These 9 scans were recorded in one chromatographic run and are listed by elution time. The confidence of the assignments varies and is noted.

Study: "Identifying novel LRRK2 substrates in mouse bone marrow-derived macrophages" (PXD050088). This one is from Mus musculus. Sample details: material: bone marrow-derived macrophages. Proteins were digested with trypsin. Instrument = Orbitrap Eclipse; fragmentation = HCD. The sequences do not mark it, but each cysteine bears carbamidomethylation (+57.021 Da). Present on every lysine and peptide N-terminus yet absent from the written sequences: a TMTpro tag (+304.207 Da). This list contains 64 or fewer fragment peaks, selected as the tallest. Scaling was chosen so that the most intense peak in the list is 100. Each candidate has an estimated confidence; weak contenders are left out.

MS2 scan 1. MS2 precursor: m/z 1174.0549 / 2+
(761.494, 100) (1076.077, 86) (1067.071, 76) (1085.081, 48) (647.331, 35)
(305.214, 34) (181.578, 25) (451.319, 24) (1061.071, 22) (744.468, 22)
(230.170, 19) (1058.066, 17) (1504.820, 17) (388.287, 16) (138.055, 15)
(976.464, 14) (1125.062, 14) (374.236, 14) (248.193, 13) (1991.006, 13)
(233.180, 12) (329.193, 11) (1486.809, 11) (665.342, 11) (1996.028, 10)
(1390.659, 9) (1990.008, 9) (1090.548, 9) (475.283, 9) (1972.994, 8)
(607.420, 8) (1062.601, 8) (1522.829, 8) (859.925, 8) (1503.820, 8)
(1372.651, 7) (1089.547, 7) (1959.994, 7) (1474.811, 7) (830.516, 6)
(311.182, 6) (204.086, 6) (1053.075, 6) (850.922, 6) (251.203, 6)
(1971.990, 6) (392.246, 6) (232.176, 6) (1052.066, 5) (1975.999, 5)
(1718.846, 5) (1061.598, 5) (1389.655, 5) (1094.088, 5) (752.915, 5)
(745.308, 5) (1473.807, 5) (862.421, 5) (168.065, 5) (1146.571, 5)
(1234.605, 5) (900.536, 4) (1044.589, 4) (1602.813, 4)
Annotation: {"y4": 761.494, "b4-H3PO4": 647.331, "tag ion": 305.214, "y1": 451.319, "y4-NH3": 744.468, "y12-H3PO4 13C": 1504.820, "b7-H3PO4": 976.464, "b8-H3PO4 13C": 1090.548, "b2-H3PO4": 475.283, "y2": 607.420, "y8-H3PO4 13C": 1062.601, "y12-H3PO4": 1503.820, "b8-H3PO4": 1089.547, "y5-H3PO4": 830.516, "PGR internal": 311.182, "b1": 392.246, "y8-H3PO4": 1061.598, "b4": 745.308, "b6-H3PO4": 862.421, "b9-H3PO4": 1146.571}
Leading candidate: ST(+79.97)GDSQNLGSSS(+79.97)PGRK with an M+1 precursor, probability 40%; else S(+79.97)TGDSQNLGSSS(+79.97)PGRK with an M+1 precursor, probability 40%
These differ only in where the modification sits.

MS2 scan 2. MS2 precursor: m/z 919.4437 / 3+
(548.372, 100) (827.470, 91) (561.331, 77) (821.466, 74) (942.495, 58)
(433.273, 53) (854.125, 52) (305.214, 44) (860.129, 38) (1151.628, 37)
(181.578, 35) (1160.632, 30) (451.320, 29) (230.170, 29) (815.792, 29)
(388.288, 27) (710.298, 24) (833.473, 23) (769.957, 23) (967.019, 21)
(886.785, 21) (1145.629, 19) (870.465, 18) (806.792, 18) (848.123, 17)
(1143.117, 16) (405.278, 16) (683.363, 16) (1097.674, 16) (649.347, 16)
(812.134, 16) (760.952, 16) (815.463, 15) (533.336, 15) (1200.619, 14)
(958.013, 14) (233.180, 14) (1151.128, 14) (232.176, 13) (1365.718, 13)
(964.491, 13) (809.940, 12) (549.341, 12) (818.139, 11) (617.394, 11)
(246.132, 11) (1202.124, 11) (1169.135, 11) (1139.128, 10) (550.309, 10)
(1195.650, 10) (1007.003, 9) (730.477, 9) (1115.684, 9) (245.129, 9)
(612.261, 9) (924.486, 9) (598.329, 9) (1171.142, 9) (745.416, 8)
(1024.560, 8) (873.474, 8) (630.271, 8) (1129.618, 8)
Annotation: {"y2": 548.372, "b2": 561.331, "b6-H3PO4": 942.495, "b1": 433.273, "tag ion": 305.214, "y1": 451.320, "prec-H3PO4+++": 886.785, "a1": 405.278, "y9-H3PO4++": 683.363, "y7-H3PO4": 1097.674, "a2": 533.336, "y9-H3PO4": 1365.718, "y11-H3PO4++": 809.940, "y7-H3PO4++": 549.341, "y3-H3PO4": 617.394, "y7": 1195.650, "y4-H3PO4": 730.477, "y7++": 598.329, "b4": 745.416, "b5": 873.474}
Leading candidate: QQPSQS(+79.97)PRTS(+79.97)PNRLS(+79.97)PK, probability 95%

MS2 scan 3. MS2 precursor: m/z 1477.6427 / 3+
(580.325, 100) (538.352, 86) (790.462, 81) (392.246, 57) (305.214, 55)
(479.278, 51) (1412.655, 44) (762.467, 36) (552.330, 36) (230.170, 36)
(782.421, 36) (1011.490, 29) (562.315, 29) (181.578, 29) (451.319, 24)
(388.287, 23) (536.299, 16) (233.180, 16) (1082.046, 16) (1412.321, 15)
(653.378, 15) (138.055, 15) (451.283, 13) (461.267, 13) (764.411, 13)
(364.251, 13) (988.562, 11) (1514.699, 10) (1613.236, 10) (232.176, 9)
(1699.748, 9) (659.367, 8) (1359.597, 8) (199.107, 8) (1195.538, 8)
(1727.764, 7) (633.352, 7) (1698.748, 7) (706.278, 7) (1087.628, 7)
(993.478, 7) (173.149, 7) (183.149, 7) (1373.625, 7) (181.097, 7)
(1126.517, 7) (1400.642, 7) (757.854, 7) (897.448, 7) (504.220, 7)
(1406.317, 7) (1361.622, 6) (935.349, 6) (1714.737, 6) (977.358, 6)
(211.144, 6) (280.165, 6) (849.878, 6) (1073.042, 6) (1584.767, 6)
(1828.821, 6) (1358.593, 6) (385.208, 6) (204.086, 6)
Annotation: {"b3": 580.325, "y2": 538.352, "b5": 790.462, "b1": 392.246, "tag ion": 305.214, "b2": 479.278, "a5": 762.467, "a3": 552.330, "y4": 782.421, "y6": 1011.490, "b3-H2O": 562.315, "y1": 451.319, "y3": 653.378, "a2": 451.283, "b2-H2O": 461.267, "y4-H2O": 764.411, "a1": 364.251, "b7": 988.562, "y10-H3PO4": 1514.699, "b4-H2O": 659.367, "y9-H3PO4 13C": 1359.597, "TP internal": 199.107, "y8-H3PO4": 1195.538, "b8": 1087.628, "y6-H2O": 993.478, "PL-CO internal": 183.149, "TP-H2O internal": 181.097, "y7": 1126.517, "y10-H3PO4++": 757.854, "y5": 897.448, "PL internal": 211.144, "y9-H3PO4": 1358.593}
Leading candidate: SSTPLPTVS(+79.97)SSAENTRQNGSNDSDRYS(+79.97)DNDEDSK with an M+2 precursor, probability 30%; else SSTPLPTVSS(+79.97)SAENTRQNGSNDSDRYS(+79.97)DNDEDSK with an M+2 precursor, probability 20%; else SSTPLPTVSSS(+79.97)AENTRQNGSNDSDRYS(+79.97)DNDEDSK with an M+2 precursor, probability 15%; else SSTPLPTVSSSAENTRQNGS(+79.97)NDSDRYS(+79.97)DNDEDSK with an M+2 precursor, probability 5%
These differ only in where the modification sits.

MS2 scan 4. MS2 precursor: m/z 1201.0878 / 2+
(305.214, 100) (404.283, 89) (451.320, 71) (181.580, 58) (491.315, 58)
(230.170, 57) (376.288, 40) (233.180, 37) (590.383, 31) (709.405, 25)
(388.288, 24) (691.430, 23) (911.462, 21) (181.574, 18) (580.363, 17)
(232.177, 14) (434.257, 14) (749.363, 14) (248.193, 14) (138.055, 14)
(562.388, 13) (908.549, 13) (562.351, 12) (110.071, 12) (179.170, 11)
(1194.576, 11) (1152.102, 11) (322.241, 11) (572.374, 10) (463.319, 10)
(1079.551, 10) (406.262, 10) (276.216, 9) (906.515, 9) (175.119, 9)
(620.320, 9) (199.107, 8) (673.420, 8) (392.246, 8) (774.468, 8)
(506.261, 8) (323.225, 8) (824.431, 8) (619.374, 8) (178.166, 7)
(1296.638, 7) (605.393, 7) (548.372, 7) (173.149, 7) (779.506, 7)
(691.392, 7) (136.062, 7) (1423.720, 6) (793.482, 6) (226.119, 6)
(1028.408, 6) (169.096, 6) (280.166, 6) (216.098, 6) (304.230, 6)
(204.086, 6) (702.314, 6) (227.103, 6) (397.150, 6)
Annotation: {"tag ion": 305.214, "b1": 404.283, "y1": 451.320, "b2": 491.315, "a1": 376.288, "b3": 590.383, "y3": 709.405, "b4": 691.430, "y5": 911.462, "y2": 580.363, "a3": 562.388, "y2-H2O": 562.351, "y8-H3PO4": 1194.576, "b3-H2O": 572.374, "a2": 463.319, "y7-H3PO4": 1079.551, "b6": 906.515, "b4-H2O": 673.420, "b5-H2O": 774.468, "y4": 824.431, "y3-H2O": 691.392, "TN internal": 216.098}
Leading candidate: VSVTTNTTDS(+79.97)VSDEEK with an M+1 precursor, probability 90%

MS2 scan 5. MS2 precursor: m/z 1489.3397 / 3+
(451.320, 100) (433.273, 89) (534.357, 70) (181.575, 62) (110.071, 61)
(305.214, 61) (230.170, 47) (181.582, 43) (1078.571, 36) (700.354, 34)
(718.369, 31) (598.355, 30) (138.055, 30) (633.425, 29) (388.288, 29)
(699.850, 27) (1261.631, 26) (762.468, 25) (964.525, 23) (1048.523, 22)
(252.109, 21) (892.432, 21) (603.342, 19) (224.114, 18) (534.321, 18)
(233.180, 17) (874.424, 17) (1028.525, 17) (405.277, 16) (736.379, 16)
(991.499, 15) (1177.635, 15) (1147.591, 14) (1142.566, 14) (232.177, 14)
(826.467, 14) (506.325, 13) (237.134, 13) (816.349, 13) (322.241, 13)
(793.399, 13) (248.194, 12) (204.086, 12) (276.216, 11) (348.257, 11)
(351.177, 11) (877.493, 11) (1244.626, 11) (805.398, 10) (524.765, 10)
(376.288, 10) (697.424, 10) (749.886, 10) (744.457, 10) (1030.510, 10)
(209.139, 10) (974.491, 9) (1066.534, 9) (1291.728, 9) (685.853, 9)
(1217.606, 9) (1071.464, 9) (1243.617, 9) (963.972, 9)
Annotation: {"y1": 451.320, "b1": 433.273, "y2-CH4SO": 534.357, "H immonium": 110.071, "tag ion": 305.214, "y7-CH4SO": 1078.571, "b11-H3PO4++ 13C": 700.354, "b4-H3PO4": 718.369, "y2": 598.355, "y3-CH4SO": 633.425, "b11-H3PO4++": 699.850, "b10-H3PO4": 1261.631, "y4-CH4SO": 762.468, "y6-CH4SO": 964.525, "b8-H3PO4": 1048.523, "NH internal": 252.109, "b6-H3PO4": 892.432, "b3-H3PO4": 603.342, "NH-CO internal": 224.114, "b2": 534.321, "y6": 1028.525, "a1": 405.277, "b7-H3PO4": 991.499, "y8-CH4SO": 1177.635, "b9-H3PO4": 1147.591, "y7": 1142.566, "y4": 826.467, "a2": 506.325, "HV internal": 237.134, "b4": 816.349, "VNH internal": 351.177, "y5-CH4SO": 877.493, "b5-H3PO4": 805.398, "y3": 697.424, "HV-CO internal": 209.139, "b7-H2O": 1071.464}
Leading candidate: QTS(+79.97)DSSVGVNHVSSTTSLGEDYEDDDLVNSDEVM(+15.99)K with an M+2 precursor, probability 45%; else QTSDS(+79.97)SVGVNHVSSTTSLGEDYEDDDLVNSDEVM(+15.99)K with an M+2 precursor, probability 45%; else QTSDSS(+79.97)VGVNHVSSTTSLGEDYEDDDLVNSDEVM(+15.99)K with an M+2 precursor, probability 5%
These differ only in where the modification sits.

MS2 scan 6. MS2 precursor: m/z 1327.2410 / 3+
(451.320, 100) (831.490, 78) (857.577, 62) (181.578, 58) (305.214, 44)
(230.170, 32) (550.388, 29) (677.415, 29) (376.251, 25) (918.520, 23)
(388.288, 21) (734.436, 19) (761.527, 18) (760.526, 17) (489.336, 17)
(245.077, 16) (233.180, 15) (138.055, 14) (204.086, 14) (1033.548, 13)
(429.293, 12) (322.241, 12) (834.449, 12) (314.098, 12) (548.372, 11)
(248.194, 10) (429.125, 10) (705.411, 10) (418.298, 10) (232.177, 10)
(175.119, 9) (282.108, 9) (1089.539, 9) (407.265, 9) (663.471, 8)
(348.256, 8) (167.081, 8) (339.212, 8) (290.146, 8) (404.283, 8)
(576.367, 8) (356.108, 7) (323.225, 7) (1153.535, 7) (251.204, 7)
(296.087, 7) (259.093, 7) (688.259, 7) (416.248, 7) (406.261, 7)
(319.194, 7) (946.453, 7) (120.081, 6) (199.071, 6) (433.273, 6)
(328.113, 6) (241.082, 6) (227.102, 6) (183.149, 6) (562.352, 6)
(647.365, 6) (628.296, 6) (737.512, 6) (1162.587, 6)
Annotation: {"y1": 451.320, "y5": 831.490, "tag ion": 305.214, "y3": 677.415, "b1": 376.251, "y6": 918.520, "y4": 734.436, "b2": 489.336, "y7": 1033.548, "b5": 834.449, "a3": 548.372, "b4": 705.411, "b8-CH4SO": 1089.539, "a1": 348.256, "y3++": 339.212, "b3": 576.367, "b8": 1153.535, "PDCSLD internal": 688.259, "y5++": 416.248, "y2-H2O": 562.352}
Leading candidate: ALSEEM(+15.99)GDTLEEGSAS(+79.97)PTS(+79.97)PDCSLDSPGPEK with an M+2 precursor, probability 25%; else ALSEEM(+15.99)GDT(+79.97)LEEGSAS(+79.97)PTSPDCSLDSPGPEK with an M+2 precursor, probability 10%; else ALSEEM(+15.99)GDTLEEGS(+79.97)AS(+79.97)PTSPDCSLDSPGPEK with an M+2 precursor, probability 10%; else ALSEEM(+15.99)GDT(+79.97)LEEGSASPTS(+79.97)PDCSLDSPGPEK with an M+2 precursor, probability 10%
These differ only in where the modification sits.

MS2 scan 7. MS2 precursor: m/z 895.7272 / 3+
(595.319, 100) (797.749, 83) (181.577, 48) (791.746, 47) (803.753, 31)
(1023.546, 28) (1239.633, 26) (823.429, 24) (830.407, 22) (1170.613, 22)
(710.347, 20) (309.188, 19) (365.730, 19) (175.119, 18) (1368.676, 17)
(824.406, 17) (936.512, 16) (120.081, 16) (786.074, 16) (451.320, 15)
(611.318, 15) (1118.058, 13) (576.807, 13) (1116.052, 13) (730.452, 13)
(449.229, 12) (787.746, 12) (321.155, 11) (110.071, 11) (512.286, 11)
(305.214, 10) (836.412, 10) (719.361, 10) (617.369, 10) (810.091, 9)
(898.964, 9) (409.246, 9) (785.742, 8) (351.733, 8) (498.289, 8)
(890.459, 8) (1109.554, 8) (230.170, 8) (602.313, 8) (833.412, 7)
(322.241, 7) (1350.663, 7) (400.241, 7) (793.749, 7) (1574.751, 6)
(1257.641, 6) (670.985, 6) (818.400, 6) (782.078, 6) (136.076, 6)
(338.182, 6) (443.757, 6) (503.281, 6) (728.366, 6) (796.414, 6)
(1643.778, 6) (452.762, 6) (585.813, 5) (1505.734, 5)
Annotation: {"y5": 595.319, "y9": 1023.546, "y11-H3PO4": 1239.633, "y7": 823.429, "y10": 1170.613, "y6": 710.347, "b3-H3PO4++": 309.188, "b4-H3PO4++": 365.730, "y1": 175.119, "y12-H3PO4": 1368.676, "y8": 936.512, "F immonium": 120.081, "y10-H2O++": 576.807, "b4-H3PO4": 730.452, "b5-H3PO4++": 449.229, "y2-NH3": 321.155, "H immonium": 110.071, "tag ion": 305.214, "b3-H3PO4": 617.369, "Y immonium": 136.076, "y2": 338.182, "y10++": 585.813, "y13-H3PO4": 1505.734}
Leading candidate: RSS(+79.97)IS(+79.97)SHES(+79.97)FSILDSGIYR, probability 40%; else RS(+79.97)SIS(+79.97)SHES(+79.97)FSILDSGIYR, probability 25%; else RSS(+79.97)ISS(+79.97)HES(+79.97)FSILDSGIYR, probability 20%; else RS(+79.97)SISS(+79.97)HES(+79.97)FSILDSGIYR, probability 10%
These differ only in where the modification sits.

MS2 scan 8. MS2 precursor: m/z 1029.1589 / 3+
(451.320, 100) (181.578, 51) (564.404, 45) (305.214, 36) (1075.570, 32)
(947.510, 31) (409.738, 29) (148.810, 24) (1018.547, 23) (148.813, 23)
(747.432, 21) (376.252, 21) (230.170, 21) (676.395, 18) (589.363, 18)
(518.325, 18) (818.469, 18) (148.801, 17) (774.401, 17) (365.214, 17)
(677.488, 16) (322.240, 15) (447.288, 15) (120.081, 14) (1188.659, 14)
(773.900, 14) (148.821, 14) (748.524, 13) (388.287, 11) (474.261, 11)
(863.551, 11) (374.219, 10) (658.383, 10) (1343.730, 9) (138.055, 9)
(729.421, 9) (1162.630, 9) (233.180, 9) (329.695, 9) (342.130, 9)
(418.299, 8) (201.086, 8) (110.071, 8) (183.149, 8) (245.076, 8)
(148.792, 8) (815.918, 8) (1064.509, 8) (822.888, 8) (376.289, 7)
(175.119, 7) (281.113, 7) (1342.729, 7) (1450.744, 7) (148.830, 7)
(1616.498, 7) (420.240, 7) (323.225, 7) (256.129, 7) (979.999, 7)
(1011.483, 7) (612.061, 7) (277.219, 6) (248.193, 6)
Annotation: {"y1": 451.320, "y2": 564.404, "tag ion": 305.214, "b10": 1075.570, "b8": 947.510, "b9": 1018.547, "b6": 747.432, "b1": 376.252, "b5": 676.395, "b4": 589.363, "b3": 518.325, "b7": 818.469, "y12-H3PO4++ 13C": 774.401, "y3": 677.488, "b2": 447.288, "b11": 1188.659, "y12-H3PO4++": 773.900, "y4": 748.524, "y5": 863.551, "b5-H2O": 658.383, "b13-H3PO4 13C": 1343.730, "b6-H2O": 729.421, "y8-H3PO4": 1162.630, "AE internal": 201.086, "ED internal": 245.076, "y12++": 822.888, "b13-H3PO4": 1342.729, "PGT internal": 256.129}
Leading candidate: AAAASAAEAGIAT(+79.97)PGTEDS(+79.97)DDALLK with an M+1 precursor, probability 85%; else AAAASAAEAGIAT(+79.97)PGT(+79.97)EDSDDALLK with an M+1 precursor, probability 10%
These differ only in where the modification sits.

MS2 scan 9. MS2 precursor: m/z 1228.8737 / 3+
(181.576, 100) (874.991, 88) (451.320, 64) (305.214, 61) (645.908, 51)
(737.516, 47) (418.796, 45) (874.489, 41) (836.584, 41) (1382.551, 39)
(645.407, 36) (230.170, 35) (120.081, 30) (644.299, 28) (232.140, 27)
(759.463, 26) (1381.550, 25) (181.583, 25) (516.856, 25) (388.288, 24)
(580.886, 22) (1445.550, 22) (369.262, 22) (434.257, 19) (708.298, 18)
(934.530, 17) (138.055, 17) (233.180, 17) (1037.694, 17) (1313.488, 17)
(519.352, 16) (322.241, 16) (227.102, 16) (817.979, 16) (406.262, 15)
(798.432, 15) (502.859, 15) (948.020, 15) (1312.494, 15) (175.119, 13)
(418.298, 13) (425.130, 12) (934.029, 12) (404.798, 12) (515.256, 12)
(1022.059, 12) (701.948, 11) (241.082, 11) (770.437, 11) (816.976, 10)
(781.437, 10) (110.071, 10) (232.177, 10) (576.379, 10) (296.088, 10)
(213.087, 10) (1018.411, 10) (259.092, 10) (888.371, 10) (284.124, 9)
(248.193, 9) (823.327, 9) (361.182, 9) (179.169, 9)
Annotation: {"b10++ 13C": 874.991, "tag ion": 305.214, "b6++ 13C": 645.908, "b1": 737.516, "b2++": 418.796, "b10++": 874.489, "b2": 836.584, "b6++": 645.407, "F immonium": 120.081, "y6-CH4SO": 644.299, "y2": 232.140, "b8++": 759.463, "b4++": 516.856, "b5++": 580.886, "b1++": 369.262, "y6": 708.298, "b11++": 948.020, "y1": 175.119, "y5-CH4SO": 515.256, "b7++": 701.948, "b9++": 816.976, "y8-CH4SO": 888.371, "y7": 823.327, "y3": 361.182}
Leading candidate: KVPVQEIDDDFFPS(+79.97)S(+79.97)EEEDEAM(+15.99)EGR with an M+2 precursor, probability 99%